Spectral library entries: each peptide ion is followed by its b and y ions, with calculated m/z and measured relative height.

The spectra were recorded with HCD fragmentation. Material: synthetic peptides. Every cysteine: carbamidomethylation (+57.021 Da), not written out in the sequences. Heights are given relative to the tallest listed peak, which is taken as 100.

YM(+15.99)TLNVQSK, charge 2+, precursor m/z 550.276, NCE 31
789.446 <100.0%> [y_7]
311.106 <37.0%> [b_2]
575.315 <27.0%> [y_5]
688.399 <23.0%> [y_6]
234.145 <16.0%> [y_2]
362.203 <14.0%> [y_3]
936.482 <14.0%> [y_8]
461.272 <11.0%> [y_4]
412.154 <8.0%> [b_3]
147.113 <6.0%> [y_1]
468.745 <6.0%> [y_8++]
639.281 <3.0%> [b_5]
738.349 <3.0%> [b_6]
344.703 <2.0%> [y_6++]

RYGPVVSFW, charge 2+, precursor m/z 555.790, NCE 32
205.097 <100.0%> [y_1]
906.483 <96.0%> [b_8]
759.415 <78.0%> [b_7]
672.383 <55.0%> [b_6]
573.314 <43.0%> [b_5]
352.166 <36.0%> [y_2]
377.193 <6.0%> [b_3]
380.211 <5.0%> [b_7++]
237.627 <4.0%> [b_4++]
439.198 <3.0%> [y_3]
336.695 <2.0%> [b_6++]
474.246 <2.0%> [b_4]
320.172 <1.0%> [b_2]

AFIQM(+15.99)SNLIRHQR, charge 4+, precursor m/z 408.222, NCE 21
471.258 <100.0%> [y_11+++]
585.812 <55.0%> [y_9++]
649.841 <37.0%> [y_10++]
512.294 <33.0%> [y_8++]
433.563 <31.0%> [y_10+++]
219.113 <30.0%> [b_2]
411.756 <24.0%> [y_6++]
468.778 <22.0%> [y_7++]
520.281 <17.0%> [y_12+++]
355.214 <15.0%> [y_5++]
460.255 <14.0%> [b_4]
332.197 <5.0%> [b_3]
175.119 <4.0%> [y_1]
390.877 <3.0%> [y_9+++]
607.291 <3.0%> [b_5]
303.178 <2.0%> [y_2]
440.236 <2.0%> [y_3]
341.865 <1.0%> [y_8+++]
694.323 <1.0%> [b_6]

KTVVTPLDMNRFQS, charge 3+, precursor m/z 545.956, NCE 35
529.334 <100.0%> [b_5]
897.388 <70.0%> [y_7]
651.321 <43.0%> [y_5]
782.361 <37.0%> [y_6]
106.050 <27.0%> [y_1]
428.287 <27.0%> [b_4]
854.498 <21.0%> [b_8]
626.387 <14.0%> [b_6]
537.278 <13.0%> [y_4]
329.218 <10.0%> [b_3]
1010.472 <10.0%> [y_8]
628.345 <8.0%> [b_11++]
230.150 <7.0%> [b_2]
554.266 <6.0%> [y_9++]
701.879 <6.0%> [b_12++]
739.471 <6.0%> [b_7]
234.108 <5.0%> [y_2]
313.697 <4.0%> [b_6++]
265.171 <3.0%> [b_5++]
1107.525 <3.0%> [y_9]
381.177 <2.0%> [y_3]
391.684 <2.0%> [y_6++]
765.909 <2.0%> [b_13++]

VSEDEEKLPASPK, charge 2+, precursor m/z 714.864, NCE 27
665.330 <100.0%> [y_12++]
499.287 <82.0%> [y_5]
244.166 <64.0%> [y_2]
930.441 <52.0%> [b_8]
621.814 <51.0%> [y_11++]
612.372 <31.0%> [y_6]
740.466 <29.0%> [y_7]
1185.563 <28.0%> [b_11]
557.293 <26.0%> [y_10++]
869.509 <23.0%> [y_8]
1113.579 <17.0%> [y_10]
331.198 <16.0%> [y_3]
998.552 <14.0%> [y_9]
817.357 <13.0%> [b_7]
689.262 <12.0%> [b_6]
1242.621 <12.0%> [y_11]
187.108 <11.0%> [b_2]
1098.531 <11.0%> [b_10]
431.177 <10.0%> [b_4]
560.220 <8.0%> [b_5]
499.779 <6.0%> [y_9++]
147.113 <4.0%> [y_1]
1329.653 <4.0%> [y_12]
316.150 <3.0%> [b_3]
402.235 <2.0%> [y_4]
1027.494 <2.0%> [b_9]

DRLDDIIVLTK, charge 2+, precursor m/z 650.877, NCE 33
940.510 <100.0%> [b_8]
841.441 <91.0%> [b_7]
248.160 <75.0%> [y_2]
728.357 <57.0%> [b_6]
1053.594 <55.0%> [b_9]
147.113 <48.0%> [y_1]
615.273 <40.0%> [b_5]
361.245 <38.0%> [y_3]
593.364 <27.0%> [y_10++]
460.313 <15.0%> [y_4]
421.224 <14.0%> [b_7++]
500.246 <14.0%> [b_4]
1154.642 <14.0%> [b_10]
470.759 <9.0%> [b_8++]
686.481 <7.0%> [y_6]
577.824 <5.0%> [b_10++]
1029.619 <5.0%> [y_9]
801.508 <3.0%> [y_7]
364.682 <2.0%> [b_6++]
385.219 <2.0%> [b_3]

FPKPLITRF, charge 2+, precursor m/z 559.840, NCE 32
746.456 <100.0%> [y_6]
874.551 <18.0%> [y_7]
437.779 <14.0%> [y_7++]
486.305 <12.0%> [y_8++]
373.223 <9.0%> [b_3]
373.732 <9.0%> [y_6++]
245.128 <8.0%> [b_2]
166.086 <6.0%> [y_1]
649.403 <6.0%> [y_5]
536.319 <5.0%> [y_4]
971.604 <4.0%> [y_8]
423.235 <2.0%> [y_3]

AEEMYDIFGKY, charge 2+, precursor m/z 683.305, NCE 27
182.081 <100.0%> [y_1]
201.087 <75.0%> [b_2]
905.440 <58.0%> [y_7]
1165.523 <54.0%> [y_9]
330.130 <38.0%> [b_3]
514.266 <38.0%> [y_4]
367.198 <35.0%> [y_3]
742.377 <35.0%> [y_6]
1036.481 <32.0%> [y_8]
627.350 <15.0%> [y_5]
310.176 <11.0%> [y_2]
461.170 <8.0%> [b_4]
739.260 <8.0%> [b_6]